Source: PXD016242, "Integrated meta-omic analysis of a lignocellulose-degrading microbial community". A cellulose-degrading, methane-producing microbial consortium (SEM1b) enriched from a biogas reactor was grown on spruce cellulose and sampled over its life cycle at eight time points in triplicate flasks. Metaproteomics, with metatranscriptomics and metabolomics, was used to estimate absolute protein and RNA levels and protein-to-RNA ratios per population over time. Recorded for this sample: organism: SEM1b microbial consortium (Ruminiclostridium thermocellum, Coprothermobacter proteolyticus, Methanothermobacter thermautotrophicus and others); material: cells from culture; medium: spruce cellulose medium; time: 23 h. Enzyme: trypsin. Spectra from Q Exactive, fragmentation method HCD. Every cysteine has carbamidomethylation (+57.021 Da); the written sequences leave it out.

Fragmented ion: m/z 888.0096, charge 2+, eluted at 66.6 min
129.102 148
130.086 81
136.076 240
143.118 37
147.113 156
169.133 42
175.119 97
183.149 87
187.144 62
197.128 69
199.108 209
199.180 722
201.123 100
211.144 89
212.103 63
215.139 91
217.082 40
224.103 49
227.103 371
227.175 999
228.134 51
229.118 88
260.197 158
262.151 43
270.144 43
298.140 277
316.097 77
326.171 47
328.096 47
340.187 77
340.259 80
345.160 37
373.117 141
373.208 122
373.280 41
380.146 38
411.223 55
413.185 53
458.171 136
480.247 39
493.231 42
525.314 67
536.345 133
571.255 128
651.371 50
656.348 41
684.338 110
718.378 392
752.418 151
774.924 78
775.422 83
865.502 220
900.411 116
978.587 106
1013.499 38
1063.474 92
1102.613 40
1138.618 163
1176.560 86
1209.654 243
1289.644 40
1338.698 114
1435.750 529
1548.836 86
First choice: IILPEACILTDYILK [99%]
Modified residues: only the fixed ones
Share of listed intensity explained: 81%
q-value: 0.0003
Protein match: Adenylosuccinate lyase (purB, O27580)
Organism: Methanothermobacter thermautotrophicus
Observed mass: 1774.005 Da
What each peak is: y1-H2O 129.10, y1-NH3 130.09, Imm-Y 136.08, y1 147.11, internal-LP-CO 183.15, internal-LT-CO 187.14, internal-LT-H2O 197.13, internal-PE-CO 199.11, a2 199.18, internal-LP 211.14, internal-LT 215.14, internal-TD 217.08, internal-PE 227.10, b2 227.18, y2 260.20, internal-PEA 298.14, internal-LPE 340.19, b3 340.26, internal-ACI 345.16, y3 373.28, internal-TDY 380.15, internal-LPEA 411.22, internal-PEAC 458.17, internal-LTDY 493.23, y4 536.35, internal-PEACI 571.26, y5 651.37, internal-PEACIL 684.34, y12++ 718.38, y6 752.42, y13++ 774.92, y13++ isotope 775.42, y7 865.50, y8 978.59, y9 1138.62, y10 1209.65, y11 1338.70, y12 1435.75, y13 1548.84